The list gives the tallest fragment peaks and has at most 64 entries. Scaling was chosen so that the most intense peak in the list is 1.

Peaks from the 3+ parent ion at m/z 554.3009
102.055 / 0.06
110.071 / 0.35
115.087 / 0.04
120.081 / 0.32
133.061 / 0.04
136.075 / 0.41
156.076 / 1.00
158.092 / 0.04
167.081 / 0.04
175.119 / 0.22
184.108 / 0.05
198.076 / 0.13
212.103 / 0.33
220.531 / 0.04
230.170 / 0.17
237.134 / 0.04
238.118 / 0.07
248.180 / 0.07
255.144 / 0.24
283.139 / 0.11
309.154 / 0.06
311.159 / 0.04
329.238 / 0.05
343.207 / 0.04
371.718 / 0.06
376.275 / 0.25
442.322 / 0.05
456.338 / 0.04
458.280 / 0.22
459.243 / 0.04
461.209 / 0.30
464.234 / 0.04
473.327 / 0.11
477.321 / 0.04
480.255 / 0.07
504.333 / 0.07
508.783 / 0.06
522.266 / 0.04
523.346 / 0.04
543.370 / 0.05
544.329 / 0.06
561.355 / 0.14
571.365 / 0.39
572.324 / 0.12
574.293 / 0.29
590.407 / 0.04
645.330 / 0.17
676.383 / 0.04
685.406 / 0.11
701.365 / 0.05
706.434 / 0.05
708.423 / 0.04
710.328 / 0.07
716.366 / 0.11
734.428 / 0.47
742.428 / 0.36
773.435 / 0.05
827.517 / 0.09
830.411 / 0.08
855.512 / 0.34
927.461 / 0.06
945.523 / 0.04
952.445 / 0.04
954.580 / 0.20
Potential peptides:
#1 [+229.1629]-VEIYPNAALGNDR [0.99]
Modified residues: a TMT 6/10/11-plex tag on the N-terminus
Precursor mass error: +1.5 ppm
Bond coverage: 10 of 12
Precursor neutral mass: 1659.881 Da
Ion assignments: 102.055 [E immonium] | 136.075 [Y immonium] | 158.092 [y1-NH3] | 175.119 [y1] | 230.170 [tag ion] | 283.139 [int. PNA] | 329.238 [b1] | 458.280 [b2] | 461.209 [y4] | 464.234 [y9++] | 543.370 [a3] | 571.365 [b3] | 574.293 [y5] | 645.330 [y6] | 706.434 [a4] | 716.366 [y7] | 734.428 [b4] | 830.411 [y8] | 927.461 [y9] | 945.523 [b6]

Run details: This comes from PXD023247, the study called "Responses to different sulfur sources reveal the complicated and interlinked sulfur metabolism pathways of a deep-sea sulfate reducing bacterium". The biological source of the sample is Oceanidesulfovibrio marinus. Experimental condition: run type: fraction series; strain: CS1; material: cells. The peptides result from digestion with trypsin. Spectra were recorded on Q Exactive Plus using HCD fragmentation.